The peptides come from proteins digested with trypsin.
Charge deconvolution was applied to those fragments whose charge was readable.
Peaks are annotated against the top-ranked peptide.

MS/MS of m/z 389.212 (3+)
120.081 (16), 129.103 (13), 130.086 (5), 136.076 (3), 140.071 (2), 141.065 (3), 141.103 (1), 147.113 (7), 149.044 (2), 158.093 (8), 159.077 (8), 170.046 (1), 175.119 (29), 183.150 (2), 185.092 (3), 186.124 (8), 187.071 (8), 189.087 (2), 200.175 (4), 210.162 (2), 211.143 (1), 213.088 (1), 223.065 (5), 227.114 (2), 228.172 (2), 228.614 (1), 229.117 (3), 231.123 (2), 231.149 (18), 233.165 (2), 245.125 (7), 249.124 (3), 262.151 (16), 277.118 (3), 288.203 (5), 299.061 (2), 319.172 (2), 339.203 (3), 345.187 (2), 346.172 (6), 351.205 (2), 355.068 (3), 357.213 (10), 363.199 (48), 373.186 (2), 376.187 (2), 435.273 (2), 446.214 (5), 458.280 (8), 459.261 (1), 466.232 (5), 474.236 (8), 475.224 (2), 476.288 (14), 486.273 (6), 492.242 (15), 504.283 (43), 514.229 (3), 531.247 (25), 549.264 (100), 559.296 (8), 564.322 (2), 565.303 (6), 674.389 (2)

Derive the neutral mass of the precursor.
1164.614 Da, obtained as 3 × (m/z − 1.00728).

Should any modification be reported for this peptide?
No, none.

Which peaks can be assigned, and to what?
175.119 is y1; 288.203 is y2; 228.172 is b2; 357.213 is b3; 504.283 is b4; 158.093 is y1-NH3; 186.124 is y3-H2O++; 210.162 is b2-H2O; 211.143 is b2-NH3; 339.203 is b3-H2O; 486.273 is b4-H2O; 200.175 is a2; 476.288 is a4; 376.187 is internal VEF; 120.081 is imm. F

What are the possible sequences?
KVEFSADTLR
Confidence: confident